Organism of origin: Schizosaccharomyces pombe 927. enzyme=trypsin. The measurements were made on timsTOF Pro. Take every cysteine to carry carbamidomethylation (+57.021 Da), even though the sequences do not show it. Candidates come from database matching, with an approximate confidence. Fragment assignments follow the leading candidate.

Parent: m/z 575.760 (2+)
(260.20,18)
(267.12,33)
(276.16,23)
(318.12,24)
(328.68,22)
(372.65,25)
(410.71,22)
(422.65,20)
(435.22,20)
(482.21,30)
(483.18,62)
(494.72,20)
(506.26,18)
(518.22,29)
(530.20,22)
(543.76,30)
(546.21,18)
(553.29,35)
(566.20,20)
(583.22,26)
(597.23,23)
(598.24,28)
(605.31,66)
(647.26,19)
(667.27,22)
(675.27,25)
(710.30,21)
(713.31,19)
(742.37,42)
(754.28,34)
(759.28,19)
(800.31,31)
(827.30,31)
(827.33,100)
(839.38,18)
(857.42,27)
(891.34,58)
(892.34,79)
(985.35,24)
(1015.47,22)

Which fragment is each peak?
mz,ion
260.20,y2
267.12,a2
482.21,b4-64
483.18,int(HETD)
518.22,a4
543.76,p-64^2
546.21,b4
605.31,y5
647.26,a5
675.27,b5
742.37,y6
759.28,b6-17
827.33,b7-64
839.38,y7-17
891.34,b7

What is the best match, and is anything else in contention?
M(+15.99)FNHETDIK - 0.99

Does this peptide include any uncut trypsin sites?
There are none.

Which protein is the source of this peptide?
Mitochondrial inner membrane m-AAA protease component yta12 (yta12, Q9HGM3), residues 284 to 292.

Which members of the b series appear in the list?
b4, b5 and b7.

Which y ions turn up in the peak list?
y2, y5 and y6.